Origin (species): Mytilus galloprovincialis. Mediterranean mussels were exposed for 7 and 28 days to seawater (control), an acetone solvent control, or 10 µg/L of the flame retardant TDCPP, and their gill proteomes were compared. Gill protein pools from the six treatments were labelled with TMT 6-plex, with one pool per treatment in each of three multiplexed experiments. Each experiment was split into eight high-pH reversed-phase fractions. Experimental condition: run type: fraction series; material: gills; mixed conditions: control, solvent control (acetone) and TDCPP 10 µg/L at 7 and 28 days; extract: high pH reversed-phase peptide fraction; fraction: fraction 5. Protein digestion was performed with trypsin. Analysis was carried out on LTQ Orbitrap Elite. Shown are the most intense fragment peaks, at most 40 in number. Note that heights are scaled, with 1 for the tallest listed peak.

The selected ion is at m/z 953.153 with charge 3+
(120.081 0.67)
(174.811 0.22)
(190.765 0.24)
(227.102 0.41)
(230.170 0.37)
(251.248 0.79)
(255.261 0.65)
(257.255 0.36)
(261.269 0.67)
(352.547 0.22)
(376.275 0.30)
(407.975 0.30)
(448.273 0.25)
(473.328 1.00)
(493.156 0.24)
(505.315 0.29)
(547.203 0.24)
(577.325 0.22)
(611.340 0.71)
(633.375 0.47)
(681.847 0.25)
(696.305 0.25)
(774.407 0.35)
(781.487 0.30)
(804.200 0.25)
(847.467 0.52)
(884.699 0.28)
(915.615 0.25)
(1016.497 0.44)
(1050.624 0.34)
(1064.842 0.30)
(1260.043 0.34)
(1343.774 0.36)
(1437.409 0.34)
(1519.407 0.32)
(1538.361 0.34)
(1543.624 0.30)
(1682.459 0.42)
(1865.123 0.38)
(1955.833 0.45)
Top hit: (tmt)-AFYYQNFGITDFNTVDVQEK(tmt)
Est. probability: 0.90
Other possibilities: none
Mods: a TMT 6/10/11-plex tag on the N-terminus and a TMT 6/10/11-plex tag on K20
Chemical formula: C127[13C]8H195N27[15N]2O39
Intensity explained: 28%
Bond coverage: 8 of 19
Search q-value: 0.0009
Observed mass: 2856.437 Da
What each peak is:
120.081 immonium F
230.170 cleaved tag
376.275 y(1)
448.273 b(2)
505.315 y(2)
611.340 b(3)
633.375 y(3)
774.407 b(4)
847.467 y(5)
1016.497 b(6)